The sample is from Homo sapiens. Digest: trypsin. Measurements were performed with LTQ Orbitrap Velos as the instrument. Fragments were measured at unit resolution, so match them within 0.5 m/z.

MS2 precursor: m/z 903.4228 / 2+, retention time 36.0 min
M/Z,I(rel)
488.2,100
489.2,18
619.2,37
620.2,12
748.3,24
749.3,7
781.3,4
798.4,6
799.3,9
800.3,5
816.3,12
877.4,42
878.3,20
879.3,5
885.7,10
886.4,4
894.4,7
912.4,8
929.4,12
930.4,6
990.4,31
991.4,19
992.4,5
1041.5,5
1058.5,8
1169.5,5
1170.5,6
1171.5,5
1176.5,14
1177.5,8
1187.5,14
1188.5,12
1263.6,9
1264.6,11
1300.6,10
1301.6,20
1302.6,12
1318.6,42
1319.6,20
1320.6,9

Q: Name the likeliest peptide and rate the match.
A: LLDSNSWIEEMPSER (high, 99%)

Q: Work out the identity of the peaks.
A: y4 at 488.2, y4 M+1 at 489.2, y5 at 619.2, y5 M+1 at 620.2, y6 at 748.3, y6 M+1 at 749.3, y13-H2O++ at 781.3, b7-H2O at 798.4, b7-NH3 at 799.3, b7-NH3 M+1 at 800.3, b7 at 816.3, y7 at 877.4, y7 M+1 at 878.3, p-H2O++ at 894.4, b8-NH3 at 912.4, b8 at 929.4, b8 M+1 at 930.4, y8 at 990.4, y8 M+1 at 991.4, b9-NH3 at 1041.5, b9 at 1058.5, b10-H2O at 1169.5, b10-NH3 at 1170.5, b10-NH3 M+1 at 1171.5, y9 at 1176.5, y9 M+1 at 1177.5, b10 at 1187.5, b10 M+1 at 1188.5, y10 at 1263.6, b11-H2O at 1300.6, b11-NH3 at 1301.6, b11-NH3 M+1 at 1302.6, b11 at 1318.6, b11 M+1 at 1319.6

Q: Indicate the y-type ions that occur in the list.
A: y4, y5, y6, y7, y8, y9 and y10.

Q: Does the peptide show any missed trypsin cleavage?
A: No site was missed.

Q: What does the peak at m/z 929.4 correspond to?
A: Assignment for m/z 929.4: b8, i.e. the first 8 residues (LLDSNSWI), charge 1+.

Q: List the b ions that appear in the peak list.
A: b7, b8, b9, b10 and b11.